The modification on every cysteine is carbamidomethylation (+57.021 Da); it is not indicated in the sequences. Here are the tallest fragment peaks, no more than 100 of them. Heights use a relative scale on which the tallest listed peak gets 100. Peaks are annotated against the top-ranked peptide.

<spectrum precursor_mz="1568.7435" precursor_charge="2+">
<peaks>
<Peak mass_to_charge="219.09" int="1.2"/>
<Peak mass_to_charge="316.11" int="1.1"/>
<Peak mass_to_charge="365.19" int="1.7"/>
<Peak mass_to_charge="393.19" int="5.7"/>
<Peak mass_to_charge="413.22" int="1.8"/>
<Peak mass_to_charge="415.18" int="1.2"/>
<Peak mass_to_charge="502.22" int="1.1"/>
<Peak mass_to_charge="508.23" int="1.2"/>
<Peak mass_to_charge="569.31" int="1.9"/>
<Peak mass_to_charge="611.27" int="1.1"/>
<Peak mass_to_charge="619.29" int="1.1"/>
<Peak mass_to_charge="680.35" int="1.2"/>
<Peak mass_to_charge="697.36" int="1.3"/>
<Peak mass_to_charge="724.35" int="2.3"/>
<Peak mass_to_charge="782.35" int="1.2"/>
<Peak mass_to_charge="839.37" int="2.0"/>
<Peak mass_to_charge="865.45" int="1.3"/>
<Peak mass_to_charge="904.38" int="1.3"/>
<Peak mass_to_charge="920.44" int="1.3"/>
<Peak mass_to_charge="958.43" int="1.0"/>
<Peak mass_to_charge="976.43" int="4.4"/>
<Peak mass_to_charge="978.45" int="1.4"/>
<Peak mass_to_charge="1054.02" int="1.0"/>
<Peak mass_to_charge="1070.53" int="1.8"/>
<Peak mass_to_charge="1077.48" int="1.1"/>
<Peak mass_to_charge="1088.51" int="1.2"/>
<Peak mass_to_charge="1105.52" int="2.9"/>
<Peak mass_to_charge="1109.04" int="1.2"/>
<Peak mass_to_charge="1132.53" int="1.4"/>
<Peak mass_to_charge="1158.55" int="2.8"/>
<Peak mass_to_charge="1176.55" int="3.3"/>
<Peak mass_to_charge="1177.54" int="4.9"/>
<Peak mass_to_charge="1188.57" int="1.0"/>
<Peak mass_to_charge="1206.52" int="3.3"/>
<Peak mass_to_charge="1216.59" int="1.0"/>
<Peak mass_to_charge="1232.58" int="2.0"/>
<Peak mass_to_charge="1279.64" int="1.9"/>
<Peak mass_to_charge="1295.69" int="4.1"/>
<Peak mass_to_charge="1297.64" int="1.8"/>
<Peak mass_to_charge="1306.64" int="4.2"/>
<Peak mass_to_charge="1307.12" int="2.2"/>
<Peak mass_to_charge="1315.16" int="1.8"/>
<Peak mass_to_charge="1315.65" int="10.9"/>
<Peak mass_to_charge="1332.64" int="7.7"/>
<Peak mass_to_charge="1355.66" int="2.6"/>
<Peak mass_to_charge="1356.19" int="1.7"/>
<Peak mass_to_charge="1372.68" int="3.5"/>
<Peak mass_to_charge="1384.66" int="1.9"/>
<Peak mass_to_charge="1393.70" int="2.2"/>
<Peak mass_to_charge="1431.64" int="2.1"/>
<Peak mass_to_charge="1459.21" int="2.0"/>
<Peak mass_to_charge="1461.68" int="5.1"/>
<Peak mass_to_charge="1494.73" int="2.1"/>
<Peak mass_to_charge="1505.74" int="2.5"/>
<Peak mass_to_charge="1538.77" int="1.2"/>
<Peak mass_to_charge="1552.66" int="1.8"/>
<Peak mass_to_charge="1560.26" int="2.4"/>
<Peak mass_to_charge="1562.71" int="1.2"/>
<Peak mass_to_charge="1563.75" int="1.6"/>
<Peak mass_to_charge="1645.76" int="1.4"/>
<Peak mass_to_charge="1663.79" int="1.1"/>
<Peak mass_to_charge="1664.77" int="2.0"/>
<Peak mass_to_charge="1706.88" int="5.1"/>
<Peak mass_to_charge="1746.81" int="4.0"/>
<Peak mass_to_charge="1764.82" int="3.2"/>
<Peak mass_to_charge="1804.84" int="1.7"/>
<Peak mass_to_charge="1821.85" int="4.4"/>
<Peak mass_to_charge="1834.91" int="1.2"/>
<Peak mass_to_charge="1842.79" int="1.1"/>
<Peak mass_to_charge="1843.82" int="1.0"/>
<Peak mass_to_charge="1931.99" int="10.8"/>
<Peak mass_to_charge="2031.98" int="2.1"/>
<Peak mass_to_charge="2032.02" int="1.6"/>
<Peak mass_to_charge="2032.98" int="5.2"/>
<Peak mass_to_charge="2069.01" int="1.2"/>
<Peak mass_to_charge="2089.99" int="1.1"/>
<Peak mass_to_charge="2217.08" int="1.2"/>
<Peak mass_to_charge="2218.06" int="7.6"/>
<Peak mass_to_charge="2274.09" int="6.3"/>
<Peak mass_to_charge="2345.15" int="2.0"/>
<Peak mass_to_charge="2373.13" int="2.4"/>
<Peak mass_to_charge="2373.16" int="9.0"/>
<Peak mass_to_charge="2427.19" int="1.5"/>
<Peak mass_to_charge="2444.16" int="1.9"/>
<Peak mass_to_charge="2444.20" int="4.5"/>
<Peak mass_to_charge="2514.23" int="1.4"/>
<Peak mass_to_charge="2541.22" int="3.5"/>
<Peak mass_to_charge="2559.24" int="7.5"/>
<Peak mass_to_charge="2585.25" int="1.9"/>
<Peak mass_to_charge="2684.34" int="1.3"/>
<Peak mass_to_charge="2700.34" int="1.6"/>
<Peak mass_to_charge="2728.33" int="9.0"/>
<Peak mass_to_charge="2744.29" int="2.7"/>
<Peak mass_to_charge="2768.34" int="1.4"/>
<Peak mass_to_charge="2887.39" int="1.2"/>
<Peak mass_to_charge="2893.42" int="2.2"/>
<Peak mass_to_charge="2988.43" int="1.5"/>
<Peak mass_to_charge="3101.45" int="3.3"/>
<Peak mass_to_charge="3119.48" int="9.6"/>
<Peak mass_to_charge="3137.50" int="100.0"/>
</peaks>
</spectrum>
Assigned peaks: 365.19 a4, 393.19 b4, 508.23 y5, 619.29 b6, 782.35 b7, 839.37 b8, 920.44 y10, 958.43 b9-H2O, 976.43 b9, 1077.48 b10, 1105.52 y12, 1109.04 b22++, 1158.55 b11-H2O, 1176.55 b11, 1279.64 b26++, 1306.64 b27-NH3++, 1315.16 b27++, 1315.65 y14, 1332.64 b13, 1355.66 y15-NH3, 1372.68 y15, 1384.66 b29-NH3++, 1461.68 b14, 1560.26 p-NH3++, 1562.71 b15, 1645.76 b16-H2O, 1663.79 b16, 1746.81 b17-H2O, 1764.82 b17, 1804.84 y19, 1821.85 b18, 2031.98 b20, 2217.08 b22, 2274.09 b23, 2345.15 a24, 2373.16 b24, 2427.19 b25-NH3, 2444.20 b25, 2541.22 b26-NH3, 2700.34 a28, 2728.33 b28, 2744.29 y28, 2768.34 b29-NH3
Call: TPGHPEYGHTVGVETTTGPLGQGVANAVGMAM (0.99)
Chemical formula: C134H210N38O45S2; Theoretical neutral mass: 3135.4754 Da; Precursor error: -0.9 ppm; Cleavages seen: 21 of 31; Taxon: Streptomyces rimosus; Order not shown by the fragments: T1-H4, P5-E6, G12-V13, P19-L20, G21-Q22, G29-M32

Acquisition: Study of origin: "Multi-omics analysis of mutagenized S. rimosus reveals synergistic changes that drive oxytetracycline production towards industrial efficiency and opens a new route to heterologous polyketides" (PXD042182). The sample was obtained from Streptomyces rimosus subsp. rimosus. Experimental condition: material: cells. Proteins were digested with trypsin. The spectra were recorded on Q Exactive HF. Peaks come from MaxQuant's processed lists, in which most multiply charged fragments are given as 1+.